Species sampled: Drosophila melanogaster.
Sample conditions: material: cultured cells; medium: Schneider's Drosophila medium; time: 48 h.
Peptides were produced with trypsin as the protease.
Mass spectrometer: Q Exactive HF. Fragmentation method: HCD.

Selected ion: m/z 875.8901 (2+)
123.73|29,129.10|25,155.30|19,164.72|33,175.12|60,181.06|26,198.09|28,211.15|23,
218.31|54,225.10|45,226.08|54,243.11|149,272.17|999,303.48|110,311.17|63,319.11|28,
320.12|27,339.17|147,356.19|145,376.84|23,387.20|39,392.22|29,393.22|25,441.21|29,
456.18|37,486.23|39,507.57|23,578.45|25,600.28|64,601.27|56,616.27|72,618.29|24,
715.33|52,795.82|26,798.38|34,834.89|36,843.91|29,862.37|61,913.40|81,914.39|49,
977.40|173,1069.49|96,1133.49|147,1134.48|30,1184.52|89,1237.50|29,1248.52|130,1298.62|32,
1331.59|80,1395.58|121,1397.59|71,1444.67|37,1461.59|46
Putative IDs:
1. QNLFDGVDM[+15.9949]VNDDPR (confidence 99%)
Modifications: oxidation on M9
Chemical formula: C72H111N21O28S
Theoretical neutral mass: 1749.7628 Da
Mass error: +1.6 ppm
Bonds covered: 11 of 14
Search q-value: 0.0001
Measured neutral mass: 1749.766 Da
Matched peaks:
m/z 175.12: y1
m/z 272.17: y2
m/z 387.20: y3
m/z 616.27: y5
m/z 715.33: y6
m/z 862.37: y7
m/z 977.40: y8
m/z 1133.49: y10
m/z 1248.52: y11
m/z 1395.58: y12
m/z 243.11: b2
m/z 356.19: b3
m/z 618.29: b5
m/z 798.38: y7-CH4SO
m/z 913.40: y8-CH4SO
m/z 1069.49: y10-CH4SO
m/z 1184.52: y11-CH4SO
m/z 1331.59: y12-CH4SO
m/z 1444.67: y13-CH4SO
m/z 225.10: b2-H2O
m/z 226.08: b2-NH3
m/z 339.17: b3-NH3
m/z 486.23: b4-NH3
m/z 600.28: b5-H2O
m/z 601.27: b5-NH3
m/z 1461.59: b13-H2O
m/z 320.12: internal FDG